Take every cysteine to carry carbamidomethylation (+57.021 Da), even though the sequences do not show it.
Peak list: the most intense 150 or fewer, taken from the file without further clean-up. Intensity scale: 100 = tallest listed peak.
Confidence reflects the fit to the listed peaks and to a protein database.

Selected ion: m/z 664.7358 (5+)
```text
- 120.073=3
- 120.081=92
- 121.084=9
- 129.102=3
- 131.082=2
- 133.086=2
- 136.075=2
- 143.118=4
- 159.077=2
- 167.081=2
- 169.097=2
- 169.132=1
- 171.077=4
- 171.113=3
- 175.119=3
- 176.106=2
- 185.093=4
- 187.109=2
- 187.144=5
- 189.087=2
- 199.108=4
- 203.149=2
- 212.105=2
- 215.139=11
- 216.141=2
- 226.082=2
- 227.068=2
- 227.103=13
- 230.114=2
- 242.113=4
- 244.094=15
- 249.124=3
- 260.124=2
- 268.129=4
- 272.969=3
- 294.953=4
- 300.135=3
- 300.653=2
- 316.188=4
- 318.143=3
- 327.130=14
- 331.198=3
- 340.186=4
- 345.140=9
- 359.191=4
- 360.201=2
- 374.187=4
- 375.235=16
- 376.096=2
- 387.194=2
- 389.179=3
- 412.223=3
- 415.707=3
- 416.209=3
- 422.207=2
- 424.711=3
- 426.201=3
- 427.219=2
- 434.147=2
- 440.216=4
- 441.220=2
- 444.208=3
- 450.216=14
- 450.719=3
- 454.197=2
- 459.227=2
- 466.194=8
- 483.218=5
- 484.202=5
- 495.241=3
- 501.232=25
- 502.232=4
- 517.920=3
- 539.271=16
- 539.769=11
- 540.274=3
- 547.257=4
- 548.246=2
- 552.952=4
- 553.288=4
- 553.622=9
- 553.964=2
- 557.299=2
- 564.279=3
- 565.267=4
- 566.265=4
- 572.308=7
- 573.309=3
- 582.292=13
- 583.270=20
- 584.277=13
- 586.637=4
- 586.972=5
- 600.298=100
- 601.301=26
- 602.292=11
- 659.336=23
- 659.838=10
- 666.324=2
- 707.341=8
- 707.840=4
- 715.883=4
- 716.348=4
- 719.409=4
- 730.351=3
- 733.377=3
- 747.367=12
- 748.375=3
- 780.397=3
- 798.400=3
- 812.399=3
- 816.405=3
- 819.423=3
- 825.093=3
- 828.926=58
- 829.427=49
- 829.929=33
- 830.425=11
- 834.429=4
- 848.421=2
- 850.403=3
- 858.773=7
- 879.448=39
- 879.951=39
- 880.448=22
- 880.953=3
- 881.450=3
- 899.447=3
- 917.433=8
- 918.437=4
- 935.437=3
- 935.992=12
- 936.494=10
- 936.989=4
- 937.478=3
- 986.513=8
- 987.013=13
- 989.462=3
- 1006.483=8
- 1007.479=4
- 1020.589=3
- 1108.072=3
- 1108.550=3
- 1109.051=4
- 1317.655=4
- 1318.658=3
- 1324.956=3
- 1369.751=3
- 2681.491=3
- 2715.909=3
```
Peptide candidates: {"PSTTNVFTSAVDQTITPELPEEKDKTDSLR": "almost certain, 99%"}
Explained intensity: 78% | From protein: Odontogenic ameloblast-associated protein (ODAM, A1E959) | Residues: 248-277 | Order not shown by the fragments: P1-S2, D12-Q13, P20-K23, K25-D27, S28-L29
Peak annotations:
120.081,Imm-F
121.084,Imm-F+i
131.082,internal SA-28
143.118,internal AV-28
159.077,internal SA
167.081,b2-18
171.077,internal ST-18
171.113,internal AV
175.119,y1
185.093,b2
187.144,internal TI-28
189.087,internal ST
199.108,internal TP
215.139,internal TI
216.141,internal TI+i
227.103,internal PE
230.114,internal QT
242.113,internal TSA-18
244.094,internal DQ
249.124,internal FT
260.124,internal TSA
268.129,b3-18
316.188,internal TIT
327.130,internal DQT-18
340.186,internal PEL
345.140,internal DQT
359.191,a4
360.201,y6^2
375.235,y3
387.194,b4
444.208,internal VDQT
483.218,b5-18
484.202,b5-17
501.232,b5
502.232,b5+i
552.952,y14^3
553.288,y14^3+i
572.308,a6
573.309,a6+i
582.292,b6-18
583.270,b6-17
584.277,b6-17+i
586.637,y15^3
586.972,y15^3+i
600.298,b6
601.301,b6+i
602.292,y10-17^2
659.336,y11^2
659.838,y11^2+i
715.883,y12^2
719.409,y6
730.351,b7-17
747.367,b7
748.375,b7+i
780.397,y13^2
828.926,y14^2
829.427,y14^2+i
829.929,y14^2+2i
830.425,y14^2+3i
834.429,y7
848.421,b8
879.448,y15^2
879.951,y15^2+i
880.448,y15^2+2i
880.953,y15^2+3i
917.433,b9-18
918.437,b9-18+i
935.437,b9
935.992,y16^2
936.494,y16^2+i
936.989,y16^2+2i
986.513,y17^2
987.013,y17^2+i
989.462,b10-17
1006.483,b10
1007.479,b10+i
1108.072,y19^2
1317.655,y11
1318.658,y11+i

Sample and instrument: Sample source (organism): Homo sapiens. The peptides come from proteins digested with trypsin. Fragment ions were generated by HCD.